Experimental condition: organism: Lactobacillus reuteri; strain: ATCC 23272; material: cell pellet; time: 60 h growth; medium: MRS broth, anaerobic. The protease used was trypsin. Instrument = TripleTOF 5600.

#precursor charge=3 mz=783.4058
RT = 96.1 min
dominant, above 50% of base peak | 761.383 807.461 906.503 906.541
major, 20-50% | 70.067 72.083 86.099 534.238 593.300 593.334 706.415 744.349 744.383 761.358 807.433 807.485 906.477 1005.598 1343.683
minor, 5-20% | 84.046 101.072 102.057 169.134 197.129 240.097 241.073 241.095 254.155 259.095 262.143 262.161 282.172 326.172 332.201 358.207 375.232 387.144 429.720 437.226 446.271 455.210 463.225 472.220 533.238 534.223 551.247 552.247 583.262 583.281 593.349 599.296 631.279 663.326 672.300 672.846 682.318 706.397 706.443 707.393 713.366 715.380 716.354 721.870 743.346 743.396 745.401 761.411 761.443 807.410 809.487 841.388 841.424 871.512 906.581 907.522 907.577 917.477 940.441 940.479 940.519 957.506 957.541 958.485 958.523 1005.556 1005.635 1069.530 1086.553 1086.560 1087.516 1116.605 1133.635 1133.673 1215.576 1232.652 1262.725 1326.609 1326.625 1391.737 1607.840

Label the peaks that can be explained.
906.541: y8; 807.461: y7; 761.383: b7; 1005.598: y9; 744.383: b7-NH3; 593.334: y5; 86.099: immonium L/I; 70.067: immonium P; 72.083: immonium V; 534.238: b5-NH3; 1343.683: b12; 706.415: y6; 1086.560: b10; 672.300: b12²⁺; 1215.576: b11; 1133.673: y10; 446.271: y4; 455.210: internal PVEE; 583.262: internal PVEEQ; 1391.737: y12; 326.172: internal DPL; 429.720: b8²⁺; 957.506: b9; 721.870: b13²⁺; 940.479: b9-NH3; 169.134: internal PV-CO; 262.143: y2; 743.396: b7-H2O; 1262.725: y11; 197.129: internal PV; 533.238: b5-H2O; 101.072: a1; 387.144: internal EEQ; 84.046: immonium E-H2O; 1069.530: b10-NH3; 259.095: internal EE; 713.366: b13-NH3²⁺; 1116.605: y10-NH3; 1326.625: b12-NH3; 958.523: b9 13C; 631.279: b6-NH3; 463.225: internal LHDP; 599.296: b11-H2O²⁺; 663.326: b12-H2O²⁺; 841.424: b8-NH3; 358.207: y3-NH3; 375.232: y3; 551.247: b5

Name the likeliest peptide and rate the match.
QGLHDPLPVEEQVVTLFALSR
Chance of being right: 0.99
Other candidates: -

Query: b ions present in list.
b5, b7, b8, b9, b10, b11, b12 and b13.

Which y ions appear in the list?
y2, y3, y4, y5, y6, y7, y8, y9, y10, y11 and y12.

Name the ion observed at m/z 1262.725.
Peak m/z 1262.725 -> y11: the last 11 residues (EQVVTLFALSR), charge 1+.